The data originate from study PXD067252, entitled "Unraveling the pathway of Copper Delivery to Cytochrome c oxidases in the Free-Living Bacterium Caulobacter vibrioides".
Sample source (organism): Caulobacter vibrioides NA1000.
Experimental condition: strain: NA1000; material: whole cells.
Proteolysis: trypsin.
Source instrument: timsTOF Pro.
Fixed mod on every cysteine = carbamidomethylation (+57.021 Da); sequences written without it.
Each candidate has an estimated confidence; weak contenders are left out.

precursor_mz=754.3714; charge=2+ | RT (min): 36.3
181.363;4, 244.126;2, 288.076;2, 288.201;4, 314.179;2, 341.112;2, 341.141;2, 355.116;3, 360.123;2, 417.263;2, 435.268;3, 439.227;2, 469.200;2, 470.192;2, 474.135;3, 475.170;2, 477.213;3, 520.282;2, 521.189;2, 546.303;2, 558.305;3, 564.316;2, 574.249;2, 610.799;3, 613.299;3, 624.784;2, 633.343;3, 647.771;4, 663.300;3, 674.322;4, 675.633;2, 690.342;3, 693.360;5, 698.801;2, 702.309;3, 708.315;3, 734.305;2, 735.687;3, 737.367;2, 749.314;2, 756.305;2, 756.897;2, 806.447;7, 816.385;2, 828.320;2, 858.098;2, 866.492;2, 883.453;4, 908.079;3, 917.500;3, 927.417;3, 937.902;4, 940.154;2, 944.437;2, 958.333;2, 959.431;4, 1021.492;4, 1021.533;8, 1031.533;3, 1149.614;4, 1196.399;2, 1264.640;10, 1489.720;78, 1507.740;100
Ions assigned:
| m/z | ion |
|---|---|
| 288.201 | y2 |
| 435.268 | y3 |
| 564.316 | y4 |
| 693.360 | y5 |
| 806.447 | y6 |
| 1021.533 | y8 |
| 1149.614 | y9 |
| 1264.640 | y10 |
| 690.342 | y11++ |
| 574.249 | b5 |
| 702.309 | b6 |
| 944.437 | b8 |
| 417.263 | y3-H2O |
| 546.303 | y4-H2O |
| 341.112 | b3-H2O |
| 469.200 | b4-H2O |
| 470.192 | b4-NH3 |
| 927.417 | b8-NH3 |
| 1507.740 | p |
Candidate: QDDKSQIEEFIR (99%)
Calculated monoisotopic mass: 1506.7314 Da | Precursor error: -2.1 ppm | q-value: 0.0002 | From protein: 4-hydroxyphenylpyruvate dioxygenase (CCNA_02616, A0A0H3CB33) | Protein's organism: Caulobacter vibrioides | Cleavage: one end was not made by the enzyme | Residues whose order the peaks leave open: I11-R12